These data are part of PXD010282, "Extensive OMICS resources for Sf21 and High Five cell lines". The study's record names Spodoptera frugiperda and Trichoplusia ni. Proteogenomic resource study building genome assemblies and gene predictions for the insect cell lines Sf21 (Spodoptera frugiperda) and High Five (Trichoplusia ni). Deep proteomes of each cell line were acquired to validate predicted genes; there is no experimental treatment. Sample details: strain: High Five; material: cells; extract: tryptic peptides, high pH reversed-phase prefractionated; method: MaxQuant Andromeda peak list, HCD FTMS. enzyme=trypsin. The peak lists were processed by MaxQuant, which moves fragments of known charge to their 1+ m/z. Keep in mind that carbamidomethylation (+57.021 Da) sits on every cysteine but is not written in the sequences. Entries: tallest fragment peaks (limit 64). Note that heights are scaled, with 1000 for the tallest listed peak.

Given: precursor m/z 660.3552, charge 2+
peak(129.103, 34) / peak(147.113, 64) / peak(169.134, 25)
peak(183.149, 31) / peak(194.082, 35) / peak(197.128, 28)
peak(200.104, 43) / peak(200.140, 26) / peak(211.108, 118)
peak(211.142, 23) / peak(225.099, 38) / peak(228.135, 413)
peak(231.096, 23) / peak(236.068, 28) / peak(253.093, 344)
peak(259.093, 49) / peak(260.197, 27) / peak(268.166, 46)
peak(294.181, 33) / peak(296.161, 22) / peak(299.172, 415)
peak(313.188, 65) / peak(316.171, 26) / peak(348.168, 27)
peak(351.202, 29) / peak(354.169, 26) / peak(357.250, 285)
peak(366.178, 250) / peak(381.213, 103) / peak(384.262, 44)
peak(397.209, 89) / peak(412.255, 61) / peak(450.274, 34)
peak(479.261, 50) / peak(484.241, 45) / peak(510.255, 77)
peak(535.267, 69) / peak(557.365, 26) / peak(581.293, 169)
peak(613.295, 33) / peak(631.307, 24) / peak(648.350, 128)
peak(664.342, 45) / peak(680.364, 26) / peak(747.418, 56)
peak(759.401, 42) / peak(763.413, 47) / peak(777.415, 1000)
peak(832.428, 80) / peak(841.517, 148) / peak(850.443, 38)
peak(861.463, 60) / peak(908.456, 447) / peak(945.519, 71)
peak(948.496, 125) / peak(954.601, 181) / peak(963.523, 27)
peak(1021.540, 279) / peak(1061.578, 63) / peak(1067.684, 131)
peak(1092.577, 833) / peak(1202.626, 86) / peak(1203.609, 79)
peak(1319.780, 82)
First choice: VQALMPVAESFK (firm)
Mods: none; Molecular formula: C60H98N14O17S; Calculated monoisotopic mass: 1318.6955 Da; Bond coverage: 10 of 11; Taxon: Trichoplusia ni
Peak assignments: 129.103 = y1-H2O, 147.113 = y1, 169.134 = internal PV-CO, 197.128 = internal PV, 200.104 = internal QA, 200.140 = a2, 211.108 = b2-NH3, 228.135 = b2, 268.166 = internal PVA, 294.181 = y2, 299.172 = b3, 313.188 = internal QAL, 316.171 = internal ALM, 381.213 = y3, 384.262 = a4, 397.209 = internal PVAE, 412.255 = b4, 484.241 = internal PVAES, 510.255 = y4, 581.293 = y5, 631.307 = internal PVAESF, 680.364 = y6, 759.401 = y7-H2O, 777.415 = y7, 908.456 = y8, 1021.540 = y9, 1092.577 = y10, 1202.626 = y11-H2O, 1203.609 = y11-NH3